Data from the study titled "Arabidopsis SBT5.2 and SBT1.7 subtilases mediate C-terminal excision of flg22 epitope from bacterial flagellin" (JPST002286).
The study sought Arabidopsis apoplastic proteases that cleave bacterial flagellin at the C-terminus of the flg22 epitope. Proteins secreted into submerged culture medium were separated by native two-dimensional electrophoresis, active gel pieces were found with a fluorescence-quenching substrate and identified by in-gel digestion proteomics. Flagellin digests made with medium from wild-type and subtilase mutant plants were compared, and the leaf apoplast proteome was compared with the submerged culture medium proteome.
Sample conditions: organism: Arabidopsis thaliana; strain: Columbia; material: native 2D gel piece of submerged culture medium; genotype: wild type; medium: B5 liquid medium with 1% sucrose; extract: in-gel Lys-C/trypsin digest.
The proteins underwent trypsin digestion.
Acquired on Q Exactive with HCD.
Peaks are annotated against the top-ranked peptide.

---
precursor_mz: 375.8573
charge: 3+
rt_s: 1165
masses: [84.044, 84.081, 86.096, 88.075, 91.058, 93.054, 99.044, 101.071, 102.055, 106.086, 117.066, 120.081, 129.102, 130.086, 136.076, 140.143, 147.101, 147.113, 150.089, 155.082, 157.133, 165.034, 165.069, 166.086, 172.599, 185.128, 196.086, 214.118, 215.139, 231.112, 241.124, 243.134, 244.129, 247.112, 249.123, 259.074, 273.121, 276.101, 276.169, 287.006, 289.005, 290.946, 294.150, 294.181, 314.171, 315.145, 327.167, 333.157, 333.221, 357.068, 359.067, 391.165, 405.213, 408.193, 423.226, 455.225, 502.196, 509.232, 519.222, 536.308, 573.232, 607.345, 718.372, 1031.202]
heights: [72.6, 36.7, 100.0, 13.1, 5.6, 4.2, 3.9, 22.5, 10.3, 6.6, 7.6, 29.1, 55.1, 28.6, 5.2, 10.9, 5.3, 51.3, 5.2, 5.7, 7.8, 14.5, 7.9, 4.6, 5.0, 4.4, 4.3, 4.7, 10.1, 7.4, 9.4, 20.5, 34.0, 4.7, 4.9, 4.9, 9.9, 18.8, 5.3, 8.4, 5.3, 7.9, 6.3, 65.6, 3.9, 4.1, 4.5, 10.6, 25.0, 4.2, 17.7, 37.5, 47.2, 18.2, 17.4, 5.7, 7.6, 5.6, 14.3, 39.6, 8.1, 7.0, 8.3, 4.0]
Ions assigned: 86.096 (imm. L/I) | 84.044 (imm. E-H2O) | 294.181 (y2) | 129.102 (y1-H2O) | 147.113 (y1) | 405.213 (y3-H2O) | 536.308 (y4) | 391.165 (b4) | 84.081 (imm. K-NH3) | 244.129 (b3) | 120.081 (imm. F) | 130.086 (y1-NH3) | 101.071 (imm. Q) | 243.134 (internal-LE) | 276.101 (internal-M(+15.99)Q) | 423.226 (y3) | 519.222 (b5) | 102.055 (imm. E) | 215.139 (internal-LE-CO) | 718.372 (y6-NH3) | 573.232 (b6-NH3) | 157.133 (internal-AL-CO) | 117.066 (a2) | 502.196 (b5-NH3) | 607.345 (y5) | 455.225 (b5-CH4SO) | 276.169 (y2-H2O) | 247.112 (internal-VM(+15.99)) | 327.167 (b4-CH4SO) | 185.128 (internal-AL) | 314.171 (internal-ALE)
ID: SGVM(+15.99)QALEFK - 99%
Modified residues: oxidation on M4 | Precursor mass error: -3.1 ppm | Order not shown by the fragments: S1-V3